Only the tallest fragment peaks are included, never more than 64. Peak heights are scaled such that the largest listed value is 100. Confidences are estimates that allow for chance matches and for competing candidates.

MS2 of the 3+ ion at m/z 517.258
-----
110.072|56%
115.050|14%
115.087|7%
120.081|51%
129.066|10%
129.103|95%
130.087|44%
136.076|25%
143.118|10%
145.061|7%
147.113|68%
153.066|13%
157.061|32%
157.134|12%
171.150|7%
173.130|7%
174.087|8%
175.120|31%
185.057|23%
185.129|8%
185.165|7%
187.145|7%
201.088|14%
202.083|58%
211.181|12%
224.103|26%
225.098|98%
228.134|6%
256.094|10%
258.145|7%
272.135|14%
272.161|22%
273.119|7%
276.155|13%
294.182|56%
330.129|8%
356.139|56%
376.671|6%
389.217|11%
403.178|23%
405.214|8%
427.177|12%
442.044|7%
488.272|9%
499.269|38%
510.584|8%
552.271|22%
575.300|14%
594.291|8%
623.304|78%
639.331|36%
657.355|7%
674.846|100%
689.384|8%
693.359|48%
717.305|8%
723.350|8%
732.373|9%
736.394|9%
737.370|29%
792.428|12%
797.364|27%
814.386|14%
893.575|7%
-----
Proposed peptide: SNAQRQEIAQ(deam)EFK, confident
Calculated monoisotopic mass: 1548.7532 Da; Bond coverage: 8 of 12; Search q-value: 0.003; Source protein: Annexin A5 (Anxa5, P48036)
Fragment ions: 674.846 = y11++ | 129.103 = y1-H2O | 623.304 = y5 | 147.113 = y1 | 202.083 = b2 | 294.182 = y2 | 120.081 = imm. F | 130.087 = y1-NH3 | 639.331 = y10++ | 797.364 = b7-NH3 | 185.057 = b2-NH3 | 552.271 = y4 | 201.088 = internal AQ(deam) | 814.386 = b7 | 575.300 = y9++ | 157.134 = internal IA-CO | 256.094 = b3-NH3 | 736.394 = y6 | 185.129 = internal IA | 723.350 = y12-NH3++ | 405.214 = y3-H2O | 330.129 = internal AQ(deam)E | 174.087 = a2 | 273.119 = b3

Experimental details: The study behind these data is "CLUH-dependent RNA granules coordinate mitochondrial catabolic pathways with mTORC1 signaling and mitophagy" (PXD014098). The sample is from Mus musculus. Sample conditions: material: primary hepatocytes; genotype: liver-specific Cluh knockout. The proteins had been digested by trypsin. Acquired on Q Exactive with HCD.